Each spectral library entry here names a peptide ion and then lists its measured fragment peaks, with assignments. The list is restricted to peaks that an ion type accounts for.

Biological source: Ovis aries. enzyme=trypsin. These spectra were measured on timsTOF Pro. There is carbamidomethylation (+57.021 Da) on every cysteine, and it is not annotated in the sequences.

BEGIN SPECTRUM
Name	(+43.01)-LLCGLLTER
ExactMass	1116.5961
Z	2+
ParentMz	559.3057
             Ion m/z    RelativeIntensity           Annotation
             270.181                   35                   b2
             287.140                   28               y2-NH3
             304.157                   33                   y2
             388.183                   30               y3-NH3
             405.210                  206                   y3
             415.711                   27            y7-H2O^2+
             424.715                   81                y7^2+
             444.228                   36            int(LCGL)
             481.255                   32                y8^2+
             487.231                   63                   b4
             500.284                   29               y4-H2O
             501.274                   46               y4-NH3
             518.293                  520                   y4
             631.373                  197                   y5
             688.399                  999                   y6
             848.429                  879                   y7
             961.511                  392                   y8
END SPECTRUM
How sure: 90%